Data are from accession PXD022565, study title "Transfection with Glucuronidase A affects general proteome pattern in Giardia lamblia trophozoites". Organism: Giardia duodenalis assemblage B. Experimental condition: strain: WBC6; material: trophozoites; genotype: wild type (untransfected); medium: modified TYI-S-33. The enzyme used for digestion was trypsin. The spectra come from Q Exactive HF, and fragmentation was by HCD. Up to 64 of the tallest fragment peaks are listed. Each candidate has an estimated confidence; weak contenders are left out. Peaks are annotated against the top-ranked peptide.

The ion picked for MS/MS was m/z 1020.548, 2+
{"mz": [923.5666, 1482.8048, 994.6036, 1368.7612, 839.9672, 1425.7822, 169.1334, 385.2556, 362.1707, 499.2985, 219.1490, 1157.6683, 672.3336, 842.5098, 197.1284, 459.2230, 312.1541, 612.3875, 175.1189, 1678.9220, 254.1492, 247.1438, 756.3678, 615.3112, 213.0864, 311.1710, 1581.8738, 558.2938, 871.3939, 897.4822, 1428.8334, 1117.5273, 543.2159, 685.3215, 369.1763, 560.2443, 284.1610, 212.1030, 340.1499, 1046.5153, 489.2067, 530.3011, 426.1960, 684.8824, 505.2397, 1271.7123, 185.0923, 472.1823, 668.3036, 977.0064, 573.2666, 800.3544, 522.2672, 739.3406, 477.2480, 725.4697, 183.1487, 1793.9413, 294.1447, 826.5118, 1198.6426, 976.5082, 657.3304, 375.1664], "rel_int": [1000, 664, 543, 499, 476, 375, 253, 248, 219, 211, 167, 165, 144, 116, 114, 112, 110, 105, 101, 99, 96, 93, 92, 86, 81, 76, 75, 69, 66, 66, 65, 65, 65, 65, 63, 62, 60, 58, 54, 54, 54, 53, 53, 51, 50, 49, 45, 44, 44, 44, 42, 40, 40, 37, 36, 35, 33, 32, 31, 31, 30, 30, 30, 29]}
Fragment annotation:
175.1189,y1
385.2556,y3
499.2985,y4
612.3875,y5
725.4697,y6
826.5118,y7
923.5666,y8
994.6036,y9
1157.6683,y10
1271.7123,y11
1368.7612,y12
684.8824,y12++
1425.7822,y13
1482.8048,y14
1581.8738,y15
1678.9220,y16
839.9672,y16++
1793.9413,y17
897.4822,y17++
247.1438,b2
362.1707,b3
459.2230,b4
558.2938,b5
615.3112,b6
672.3336,b7
1117.5273,b11
219.1490,a2
169.1334,internal PV-CO
185.0923,internal DP-CO
197.1284,internal PV
212.1030,internal PN
213.0864,internal DP
254.1492,internal PVG
311.1710,internal PVGG
312.1541,internal VDP
369.1763,internal DPVG
375.1664,internal PNY
522.2672,internal PVGGPN
Interpretation: FVDPVGGPNYAPTLLNPLR, 99%
Formula: C95H146N24O26; Calculated monoisotopic mass: 2039.0840 Da; Share of listed intensity explained: 83%; Bond coverage: 16 of 18; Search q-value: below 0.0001